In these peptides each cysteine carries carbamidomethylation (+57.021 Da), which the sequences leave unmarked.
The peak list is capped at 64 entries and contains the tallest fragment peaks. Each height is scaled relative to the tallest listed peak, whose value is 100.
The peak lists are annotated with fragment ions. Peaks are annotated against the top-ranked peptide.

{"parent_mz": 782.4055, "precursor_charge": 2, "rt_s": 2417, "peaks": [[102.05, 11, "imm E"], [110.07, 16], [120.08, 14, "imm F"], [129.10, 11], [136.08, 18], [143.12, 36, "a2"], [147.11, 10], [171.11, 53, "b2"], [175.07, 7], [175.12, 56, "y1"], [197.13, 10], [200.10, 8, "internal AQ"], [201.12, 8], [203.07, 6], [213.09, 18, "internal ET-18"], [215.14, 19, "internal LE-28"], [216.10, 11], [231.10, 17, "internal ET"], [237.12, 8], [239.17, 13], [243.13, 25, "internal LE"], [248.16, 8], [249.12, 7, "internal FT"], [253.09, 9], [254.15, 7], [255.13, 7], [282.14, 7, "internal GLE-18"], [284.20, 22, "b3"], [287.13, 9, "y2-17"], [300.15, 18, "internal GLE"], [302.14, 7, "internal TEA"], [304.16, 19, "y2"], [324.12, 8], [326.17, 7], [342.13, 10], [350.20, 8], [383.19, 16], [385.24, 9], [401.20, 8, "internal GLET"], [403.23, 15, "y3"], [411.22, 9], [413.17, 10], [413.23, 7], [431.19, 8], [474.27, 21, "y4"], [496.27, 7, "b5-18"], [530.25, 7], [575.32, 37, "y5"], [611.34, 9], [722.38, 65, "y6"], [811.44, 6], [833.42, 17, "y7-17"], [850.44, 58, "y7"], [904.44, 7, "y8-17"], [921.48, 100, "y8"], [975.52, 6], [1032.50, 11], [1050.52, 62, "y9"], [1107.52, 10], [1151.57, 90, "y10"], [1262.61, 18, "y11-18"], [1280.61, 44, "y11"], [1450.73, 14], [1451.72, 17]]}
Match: IGLETEAQFTAVER, very high
Modifications: none | Elemental formula: C68H110N18O24 | Precursor error: +1.5 ppm | Residues the ladder does not order: I1-G2

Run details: Sample details: run type: standard. Precursor fragmentation: HCD. Sample: chemically synthesised peptides.